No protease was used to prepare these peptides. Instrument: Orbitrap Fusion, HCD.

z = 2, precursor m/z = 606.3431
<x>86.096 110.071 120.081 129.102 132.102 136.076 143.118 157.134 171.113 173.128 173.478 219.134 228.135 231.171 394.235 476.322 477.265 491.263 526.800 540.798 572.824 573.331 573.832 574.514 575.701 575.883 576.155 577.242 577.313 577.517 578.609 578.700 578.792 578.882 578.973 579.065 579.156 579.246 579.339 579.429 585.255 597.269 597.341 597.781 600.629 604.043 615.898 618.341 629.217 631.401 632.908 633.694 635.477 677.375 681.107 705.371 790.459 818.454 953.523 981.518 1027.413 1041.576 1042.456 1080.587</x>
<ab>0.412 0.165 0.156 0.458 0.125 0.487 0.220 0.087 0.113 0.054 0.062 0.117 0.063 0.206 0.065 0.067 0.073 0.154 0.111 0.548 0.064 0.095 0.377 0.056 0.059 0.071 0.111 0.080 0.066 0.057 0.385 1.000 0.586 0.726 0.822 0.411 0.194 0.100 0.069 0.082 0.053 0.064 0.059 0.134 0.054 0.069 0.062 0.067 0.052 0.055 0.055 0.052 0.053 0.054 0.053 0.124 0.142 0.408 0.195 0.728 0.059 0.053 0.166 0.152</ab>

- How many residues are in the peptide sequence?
  10 residues long.

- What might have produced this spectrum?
  GLYSRQLYVL
ID confidence: 99%

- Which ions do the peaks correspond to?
  981.518: b8; 540.798: b9^2; 136.076: imm Y; 86.096: imm L/I; 818.454: b7; 143.118: a2; 231.171: y2; 953.523: a8; 491.263: b8^2; 1080.587: b9; 790.459: a7; 132.102: y1; 705.371: b6; 171.113: b2; 577.313: b5; 394.235: y3; 597.341: p-H2O^2; 677.375: a6; 1041.576: y8

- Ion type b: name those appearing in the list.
  b2, b5, b6, b7, b8 and b9.

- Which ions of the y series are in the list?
  y1, y2, y3 and y8.